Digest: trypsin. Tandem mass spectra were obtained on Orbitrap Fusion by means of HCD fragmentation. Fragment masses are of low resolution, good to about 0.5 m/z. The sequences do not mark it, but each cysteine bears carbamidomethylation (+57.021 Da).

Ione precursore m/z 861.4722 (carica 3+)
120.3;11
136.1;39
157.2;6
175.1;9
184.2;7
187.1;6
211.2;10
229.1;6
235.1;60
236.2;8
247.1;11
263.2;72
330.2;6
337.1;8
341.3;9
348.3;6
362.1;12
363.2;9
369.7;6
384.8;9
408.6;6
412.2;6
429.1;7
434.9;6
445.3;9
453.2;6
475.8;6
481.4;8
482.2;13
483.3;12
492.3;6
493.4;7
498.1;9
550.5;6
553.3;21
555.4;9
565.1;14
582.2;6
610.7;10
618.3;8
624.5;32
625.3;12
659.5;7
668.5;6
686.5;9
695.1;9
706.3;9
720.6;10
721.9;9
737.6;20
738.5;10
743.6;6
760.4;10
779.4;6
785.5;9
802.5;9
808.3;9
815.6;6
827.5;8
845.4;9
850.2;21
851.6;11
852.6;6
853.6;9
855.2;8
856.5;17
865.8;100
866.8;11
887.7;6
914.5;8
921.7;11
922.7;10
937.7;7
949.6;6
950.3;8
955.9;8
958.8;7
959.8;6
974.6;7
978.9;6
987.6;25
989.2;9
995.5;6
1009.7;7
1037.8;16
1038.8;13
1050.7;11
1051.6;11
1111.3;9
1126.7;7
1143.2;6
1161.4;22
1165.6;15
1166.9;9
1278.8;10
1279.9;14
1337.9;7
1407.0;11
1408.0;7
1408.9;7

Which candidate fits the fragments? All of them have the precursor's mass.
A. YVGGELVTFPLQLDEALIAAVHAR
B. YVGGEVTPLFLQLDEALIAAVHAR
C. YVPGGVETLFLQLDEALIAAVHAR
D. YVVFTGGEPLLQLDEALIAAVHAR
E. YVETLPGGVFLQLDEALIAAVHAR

Choice D, YVVFTGGEPLLQLDEALIAAVHAR.

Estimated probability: 99%
Peak annotations: {"immonium F": 120.3, "immonium Y": 136.1, "y1-H2O": 157.2, "y1": 175.1, "y2-NH3": 229.1, "a2": 235.1, "b2": 263.2, "b3": 362.1, "y4": 482.2, "y5": 553.3, "y6": 624.5, "y6 isotope": 625.3, "b7-H2O": 706.3, "y7": 737.6, "y7 isotope": 738.5, "y14++": 760.4, "b8": 853.6, "y16++": 865.8, "b17-H2O++": 914.5, "y9": 921.7, "y18-H2O++": 949.6, "b9": 950.3, "y18++": 958.8, "y20++": 1037.8, "y10": 1050.7, "y21++": 1111.3, "y11": 1165.6, "y12": 1278.8}